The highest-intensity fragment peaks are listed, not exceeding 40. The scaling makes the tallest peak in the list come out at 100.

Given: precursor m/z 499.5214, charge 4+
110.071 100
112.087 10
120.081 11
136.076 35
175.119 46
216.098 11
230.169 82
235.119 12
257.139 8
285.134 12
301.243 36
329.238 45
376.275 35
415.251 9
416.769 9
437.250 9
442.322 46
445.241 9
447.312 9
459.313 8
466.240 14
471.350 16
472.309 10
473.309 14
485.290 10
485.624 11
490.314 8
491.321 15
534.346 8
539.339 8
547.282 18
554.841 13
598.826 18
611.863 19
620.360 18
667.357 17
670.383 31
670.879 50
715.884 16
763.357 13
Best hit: HTNLVPHGTEK[+229.1629]DVYR, 80%
Observed mass: 1994.056 Da
What each peak is:
110.071 100 imm(H)
112.087 10 imm(R-NH3)
120.081 11 ?
136.076 35 imm(Y)
175.119 46 y1
216.098 11 ?
230.169 82 intact tag
235.119 12 ?
257.139 8 ?
285.134 12 ?
301.243 36 ?
329.238 45 ?
376.275 35 ?
415.251 9 ?
416.769 9 ?
437.250 9 y3
442.322 46 ?
445.241 9 y9+++
447.312 9 ?
459.313 8 ?
466.240 14 b4
471.350 16 ?
472.309 10 ?
473.309 14 ?
485.290 10 ?
485.624 11 ?
490.314 8 ?
491.321 15 ?
534.346 8 ?
539.339 8 ?
547.282 18 ?
554.841 13 ?
598.826 18 y8++
611.863 19 ?
620.360 18 ?
667.357 17 y9++
670.383 31 ?
670.879 50 ?
715.884 16 y10++
763.357 13 ?

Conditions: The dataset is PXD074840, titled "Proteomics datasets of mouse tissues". Origin (species): Mus musculus. The protein sample was treated with trypsin for digestion. Instrument and fragmentation method: Orbitrap Exploris 240, HCD.